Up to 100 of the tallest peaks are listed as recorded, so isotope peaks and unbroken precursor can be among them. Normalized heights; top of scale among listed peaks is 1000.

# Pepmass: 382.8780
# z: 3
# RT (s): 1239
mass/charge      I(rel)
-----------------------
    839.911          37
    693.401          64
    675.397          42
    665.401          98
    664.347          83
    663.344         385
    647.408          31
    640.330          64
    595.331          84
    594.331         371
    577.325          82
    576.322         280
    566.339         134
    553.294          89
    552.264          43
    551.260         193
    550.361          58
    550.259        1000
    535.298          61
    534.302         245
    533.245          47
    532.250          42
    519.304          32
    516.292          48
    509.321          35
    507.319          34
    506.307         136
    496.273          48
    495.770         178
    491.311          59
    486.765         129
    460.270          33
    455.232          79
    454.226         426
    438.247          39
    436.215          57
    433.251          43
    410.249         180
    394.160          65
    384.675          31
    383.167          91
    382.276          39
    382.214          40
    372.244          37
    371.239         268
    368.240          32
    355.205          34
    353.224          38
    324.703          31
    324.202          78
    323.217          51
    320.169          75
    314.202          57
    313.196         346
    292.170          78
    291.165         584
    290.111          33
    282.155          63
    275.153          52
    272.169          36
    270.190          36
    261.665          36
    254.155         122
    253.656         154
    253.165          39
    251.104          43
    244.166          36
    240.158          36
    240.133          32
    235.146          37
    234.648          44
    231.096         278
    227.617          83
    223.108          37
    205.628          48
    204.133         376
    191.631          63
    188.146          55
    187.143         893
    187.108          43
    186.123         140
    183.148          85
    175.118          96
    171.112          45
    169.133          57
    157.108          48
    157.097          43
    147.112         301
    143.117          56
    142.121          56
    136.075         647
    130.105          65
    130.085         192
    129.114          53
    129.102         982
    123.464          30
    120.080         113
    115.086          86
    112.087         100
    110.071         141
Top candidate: GVRPPSVYSGK
Confidence: 0.99
Calculated mass: 1145.6193 Da; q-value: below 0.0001; Precursor neutral mass: 1145.612 Da; Order not shown by the fragments: G1-V2
Annotated peaks:
112.087	imm. R-17
129.102	a2
129.114	imm. R
130.085	y1-17
130.105	a2 iso1
136.075	imm. Y
147.112	y1
157.097	b2
186.123	y2-18
187.108	y2-17
204.133	y2
205.628	b4^2
223.108	internal-YS-28
227.617	y4^2
251.104	internal-YS
291.165	y3
292.170	y3 iso1
313.196	b3
314.202	b3 iso1
410.249	b4
436.215	y4-18
438.247	internal-RPPS
454.226	y4
455.232	y4 iso1
486.765	y9-18^2
495.770	y9^2
496.273	y9^2 iso1
553.294	y5
566.339	a6
576.322	b6-18
577.325	b6-18 iso1
594.331	b6
595.331	b6 iso1
640.330	y6
675.397	b7-18
693.401	b7

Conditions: The peptides result from digestion with trypsin. Acquisition details: instrument Orbitrap Exploris 480, fragmentation HCD.